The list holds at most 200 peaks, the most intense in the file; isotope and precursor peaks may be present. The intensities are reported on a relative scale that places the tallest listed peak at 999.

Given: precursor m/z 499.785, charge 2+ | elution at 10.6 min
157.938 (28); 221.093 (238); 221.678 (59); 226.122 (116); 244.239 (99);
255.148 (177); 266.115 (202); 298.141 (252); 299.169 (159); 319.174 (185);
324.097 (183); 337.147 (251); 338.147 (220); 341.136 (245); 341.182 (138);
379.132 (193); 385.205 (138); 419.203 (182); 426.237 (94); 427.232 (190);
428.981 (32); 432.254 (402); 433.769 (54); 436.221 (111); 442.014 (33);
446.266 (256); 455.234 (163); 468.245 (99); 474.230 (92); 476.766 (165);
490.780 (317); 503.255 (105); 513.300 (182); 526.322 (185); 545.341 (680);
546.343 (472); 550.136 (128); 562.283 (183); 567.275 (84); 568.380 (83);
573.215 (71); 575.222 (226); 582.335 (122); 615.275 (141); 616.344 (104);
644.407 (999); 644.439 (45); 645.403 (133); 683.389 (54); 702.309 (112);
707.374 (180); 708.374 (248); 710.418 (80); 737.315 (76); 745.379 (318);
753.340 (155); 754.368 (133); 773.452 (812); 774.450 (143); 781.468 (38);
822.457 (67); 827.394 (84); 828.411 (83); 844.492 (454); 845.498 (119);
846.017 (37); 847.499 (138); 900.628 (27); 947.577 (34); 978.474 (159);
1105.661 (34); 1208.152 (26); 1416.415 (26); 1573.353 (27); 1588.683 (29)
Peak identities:
319.174  y3
432.254  y4
545.341  y5
644.407  y6
773.452  y7
844.492  y8
226.122  b3
337.147  b4-H2O
436.221  b5-H2O
490.780  p-H2O++
298.141  int. PAE
546.343  y5 M+1
774.450  y7 M+1
845.498  y8 M+1
Best hit: GPAEVLLSGR (99%)
PTMs: none
Formula: C43H75N13O14
Share of listed intensity explained: 42%
Cleavages seen: 6 of 9
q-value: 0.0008
From protein: Beta-xylanase (Cthe_0912, A3DDW7)
Species: Acetivibrio thermocellus
Observed mass: 997.555 Da

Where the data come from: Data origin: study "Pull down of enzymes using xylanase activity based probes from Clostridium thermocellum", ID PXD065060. Organism of origin: Acetivibrio thermocellus DSM 2360. Conditions of this sample: strain: DSM 2360; material: secretome; medium: MTC medium with cellobiose. Enzymatic digestion was performed using trypsin. Spectrometer: timsTOF HT.